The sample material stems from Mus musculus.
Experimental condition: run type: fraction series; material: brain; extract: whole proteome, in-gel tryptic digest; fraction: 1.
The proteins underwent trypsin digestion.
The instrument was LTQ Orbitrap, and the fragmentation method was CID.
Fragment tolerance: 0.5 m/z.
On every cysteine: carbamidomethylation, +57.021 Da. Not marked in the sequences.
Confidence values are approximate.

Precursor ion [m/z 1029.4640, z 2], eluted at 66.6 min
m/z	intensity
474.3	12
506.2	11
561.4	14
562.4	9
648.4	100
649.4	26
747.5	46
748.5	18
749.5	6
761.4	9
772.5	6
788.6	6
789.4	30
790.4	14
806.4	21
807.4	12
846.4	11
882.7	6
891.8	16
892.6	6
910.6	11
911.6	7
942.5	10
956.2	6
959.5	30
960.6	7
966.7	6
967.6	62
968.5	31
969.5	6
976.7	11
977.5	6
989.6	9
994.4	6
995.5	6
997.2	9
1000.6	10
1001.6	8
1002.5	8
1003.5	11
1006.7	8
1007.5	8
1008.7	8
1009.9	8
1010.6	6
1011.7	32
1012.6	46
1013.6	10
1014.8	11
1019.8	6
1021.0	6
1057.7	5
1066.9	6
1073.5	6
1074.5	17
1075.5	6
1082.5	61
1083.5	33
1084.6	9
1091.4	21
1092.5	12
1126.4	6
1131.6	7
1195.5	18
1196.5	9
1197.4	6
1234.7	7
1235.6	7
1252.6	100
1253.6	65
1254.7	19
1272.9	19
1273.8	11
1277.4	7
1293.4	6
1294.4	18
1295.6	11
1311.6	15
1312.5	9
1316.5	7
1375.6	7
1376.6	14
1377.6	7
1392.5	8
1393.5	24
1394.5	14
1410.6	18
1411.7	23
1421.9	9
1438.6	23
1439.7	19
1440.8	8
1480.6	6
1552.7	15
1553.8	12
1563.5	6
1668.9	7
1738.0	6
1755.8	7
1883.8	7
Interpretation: FENDNWGLDGYVSSGLER
Assignment confidence: 99%
Calculated monoisotopic mass: 2056.9126 Da
Precursor error: +0.4 ppm
Share of listed intensity explained: 65%
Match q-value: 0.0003
Precursor neutral mass: 2056.913 Da
Residues the ladder does not order: F1-D4, G15-E17
Labelled peaks:
m/z 474.3: y4
m/z 506.2: b4
m/z 561.4: y5
m/z 648.4: y6
m/z 649.4: y6 M+1
m/z 747.5: y7
m/z 748.5: y7 M+1
m/z 789.4: b6-NH3
m/z 790.4: b6-NH3 M+1
m/z 806.4: b6
m/z 807.4: b6 M+1
m/z 846.4: b7-NH3
m/z 910.6: y8
m/z 911.6: y8 M+1
m/z 959.5: b8-NH3
m/z 960.6: b8-NH3 M+1
m/z 967.6: y9
m/z 968.5: y9 M+1
m/z 1073.5: b9-H2O
m/z 1082.5: y10
m/z 1083.5: y10 M+1
m/z 1091.4: b9
m/z 1092.5: b9 M+1
m/z 1195.5: y11
m/z 1196.5: y11 M+1
m/z 1234.7: y12-H2O
m/z 1235.6: y12-NH3
m/z 1252.6: y12
m/z 1253.6: y12 M+1
m/z 1293.4: b11-H2O
m/z 1294.4: b11-NH3
m/z 1295.6: b11-NH3 M+1
m/z 1311.6: b11
m/z 1312.5: b11 M+1
m/z 1393.5: b12-NH3
m/z 1394.5: b12-NH3 M+1
m/z 1410.6: b12
m/z 1438.6: y13
m/z 1439.7: y13 M+1
m/z 1480.6: b13-NH3
m/z 1552.7: y14
m/z 1553.8: y14 M+1
m/z 1883.8: b17